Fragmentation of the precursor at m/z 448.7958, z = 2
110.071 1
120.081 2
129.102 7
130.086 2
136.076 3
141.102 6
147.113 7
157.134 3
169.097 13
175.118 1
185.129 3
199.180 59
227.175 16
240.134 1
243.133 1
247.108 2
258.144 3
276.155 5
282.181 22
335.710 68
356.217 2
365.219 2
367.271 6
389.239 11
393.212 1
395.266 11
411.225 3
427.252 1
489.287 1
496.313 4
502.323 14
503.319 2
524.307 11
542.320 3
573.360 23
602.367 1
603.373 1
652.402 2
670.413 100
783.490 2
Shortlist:
  LLPALLEK	0.75
  ILPALLEK	0.20
Precursor neutral mass: 895.577 Da
Peak assignments (first sequence):
110.071 1 unknown
120.081 2 unknown
129.102 7 y1-H2O
130.086 2 y1-NH3
136.076 3 unknown
141.102 6 internal-PA-CO
147.113 7 y1
157.134 3 internal-AL-CO
169.097 13 internal-PA
175.118 1 unknown
185.129 3 internal-AL
199.180 59 a2
227.175 16 b2
240.134 1 unknown
243.133 1 internal-LE
247.108 2 unknown
258.144 3 y2-H2O
276.155 5 y2
282.181 22 internal-LPA
335.710 68 y6^2
356.217 2 internal-LLE
365.219 2 unknown
367.271 6 a4
389.239 11 y3
393.212 1 unknown
395.266 11 b4
411.225 3 unknown
427.252 1 internal-ALLE
489.287 1 unknown
496.313 4 unknown
502.323 14 y4
503.319 2 unknown
524.307 11 internal-PALLE
542.320 3 unknown
573.360 23 y5
602.367 1 unknown
603.373 1 unknown
652.402 2 y6-H2O
670.413 100 y6
783.490 2 y7

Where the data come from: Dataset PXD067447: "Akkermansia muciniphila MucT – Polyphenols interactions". Source species: Akkermansia muciniphila ATCC BAA-835. Sample details: strain: MucT (ATCC BAA-835); material: cells; medium: basal medium; treatment: vehicle control; time: 12 h. Enzymatic digestion was performed using trypsin. Fragmentation was carried out by HCD, with Orbitrap Exploris 480 as the instrument.